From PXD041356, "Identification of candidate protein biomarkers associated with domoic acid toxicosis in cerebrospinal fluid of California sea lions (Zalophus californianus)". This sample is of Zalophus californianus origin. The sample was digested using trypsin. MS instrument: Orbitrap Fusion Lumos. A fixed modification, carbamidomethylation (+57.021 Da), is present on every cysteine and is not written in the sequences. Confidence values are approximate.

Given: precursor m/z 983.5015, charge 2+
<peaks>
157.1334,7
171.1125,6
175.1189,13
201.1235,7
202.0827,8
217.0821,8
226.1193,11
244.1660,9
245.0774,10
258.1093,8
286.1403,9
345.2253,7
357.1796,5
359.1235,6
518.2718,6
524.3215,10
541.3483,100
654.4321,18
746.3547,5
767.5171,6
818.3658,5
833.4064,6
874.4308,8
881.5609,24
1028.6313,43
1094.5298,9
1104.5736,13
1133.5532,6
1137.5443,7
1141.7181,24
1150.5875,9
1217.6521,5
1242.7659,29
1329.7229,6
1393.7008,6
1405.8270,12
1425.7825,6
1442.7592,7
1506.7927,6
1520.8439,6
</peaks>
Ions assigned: 175.1189 y1 +R | 345.2253 y3 +GL | 541.3483 y5 +PV | 654.4321 y6 +I | 767.5171 y7 +L | 881.5609 y8 +N | 1028.6313 y9 +F | 1141.7181 y10 +L | 1242.7659 y11 +T | 1405.8270 y12 +Y | 1520.8439 y13 +D | 245.0774 b2 +DE | 359.1235 b3 +N | 524.3215 y5-NH3 | 217.0821 a2 | 171.1125 int(GL) | 202.0827 int(NS)
Shortlist:
- DENSDYTLFNLIPVGLR	firm, 99%
Mods: none
Elemental formula: C88H136N22O29
Intensity explained: 66%
Bond coverage: 13 of 16
Source protein: Fibroblast growth factor (FGF12, A0A6J2CFE2)
Location: 98-114
Organism: Zalophus californianus
Measured neutral mass: 1964.988 Da
Order not shown by the fragments: D1-E2, P13-V14, G15-L16